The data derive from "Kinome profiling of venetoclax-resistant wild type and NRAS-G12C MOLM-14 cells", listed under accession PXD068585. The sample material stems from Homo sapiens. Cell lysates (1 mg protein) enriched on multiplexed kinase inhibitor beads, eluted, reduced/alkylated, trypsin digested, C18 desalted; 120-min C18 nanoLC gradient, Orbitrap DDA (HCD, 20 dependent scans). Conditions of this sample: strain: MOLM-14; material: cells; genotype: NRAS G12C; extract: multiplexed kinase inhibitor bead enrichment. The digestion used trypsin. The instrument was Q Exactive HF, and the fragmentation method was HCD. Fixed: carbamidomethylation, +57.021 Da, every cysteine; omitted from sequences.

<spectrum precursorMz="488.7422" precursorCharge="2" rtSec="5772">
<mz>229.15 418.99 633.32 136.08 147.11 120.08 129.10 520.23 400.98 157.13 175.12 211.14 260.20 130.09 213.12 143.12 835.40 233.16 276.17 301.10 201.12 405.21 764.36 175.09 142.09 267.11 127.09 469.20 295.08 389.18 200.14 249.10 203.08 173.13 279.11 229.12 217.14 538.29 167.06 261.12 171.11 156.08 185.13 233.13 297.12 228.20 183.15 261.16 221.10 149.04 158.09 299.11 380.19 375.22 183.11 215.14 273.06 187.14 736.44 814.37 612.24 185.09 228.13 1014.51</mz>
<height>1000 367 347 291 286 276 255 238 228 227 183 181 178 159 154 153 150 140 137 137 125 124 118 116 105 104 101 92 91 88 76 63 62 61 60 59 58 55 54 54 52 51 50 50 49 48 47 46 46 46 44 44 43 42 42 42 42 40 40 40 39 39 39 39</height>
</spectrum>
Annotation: 175.12 = y1, 276.17 = y2, 405.21 = y3, 520.23 = y4, 633.32 = y5, 764.36 = y6, 835.40 = y7, 142.09 = b1, 213.12 = b2, 158.09 = y1-NH3, 185.13 = a2
First choice: (ac)-VAMIDETR 85%
Mods: acetylation on the N-terminus
Theoretical neutral mass: 975.4695 Da
Share of listed intensity explained: 21%
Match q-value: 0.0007
Source protein: MICOS complex subunit MIC60 (IMMT, Q16891)
Location: 645-652